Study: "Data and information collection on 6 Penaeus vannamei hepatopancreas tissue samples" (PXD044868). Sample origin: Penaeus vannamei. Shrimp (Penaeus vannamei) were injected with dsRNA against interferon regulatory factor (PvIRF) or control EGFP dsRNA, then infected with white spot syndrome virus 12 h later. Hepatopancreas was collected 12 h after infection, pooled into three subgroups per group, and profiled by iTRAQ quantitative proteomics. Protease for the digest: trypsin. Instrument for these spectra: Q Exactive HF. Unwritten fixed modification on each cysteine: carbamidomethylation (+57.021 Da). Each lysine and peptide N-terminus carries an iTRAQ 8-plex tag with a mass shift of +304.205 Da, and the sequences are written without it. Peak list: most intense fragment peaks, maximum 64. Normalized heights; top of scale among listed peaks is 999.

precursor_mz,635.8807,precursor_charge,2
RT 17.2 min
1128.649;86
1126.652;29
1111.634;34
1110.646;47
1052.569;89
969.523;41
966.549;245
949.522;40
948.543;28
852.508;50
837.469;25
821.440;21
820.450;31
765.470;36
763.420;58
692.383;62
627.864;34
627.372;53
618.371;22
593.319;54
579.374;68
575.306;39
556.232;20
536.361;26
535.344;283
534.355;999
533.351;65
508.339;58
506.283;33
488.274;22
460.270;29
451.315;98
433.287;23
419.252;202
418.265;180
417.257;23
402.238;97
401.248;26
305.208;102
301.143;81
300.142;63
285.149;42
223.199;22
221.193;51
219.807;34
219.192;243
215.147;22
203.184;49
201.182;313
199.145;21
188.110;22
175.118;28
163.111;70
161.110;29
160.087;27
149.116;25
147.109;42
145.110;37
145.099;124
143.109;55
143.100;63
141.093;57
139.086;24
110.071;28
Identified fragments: 419.252 b1 | 305.208 intact tag | 451.315 y1 | 579.374 y3 | 692.383 b4 | 508.339 y2 | 763.420 b5 | 593.319 b3 | 627.372 prec-NH3^2 | 852.508 y6 | 575.306 b3-H2O | 765.470 y5 | 506.283 b2 | 820.450 b6 | 488.274 b2-H2O
Peptide: NSSVAGK
Probability: 99%
Mass error: -2.7 ppm | Intensity explained: 19% | From protein: Putative beta-tubulin (C7M84_019241, A0A423SFE4) | Location: 308-314 | Protein's organism: Penaeus vannamei | Neutral mass: 1269.747 Da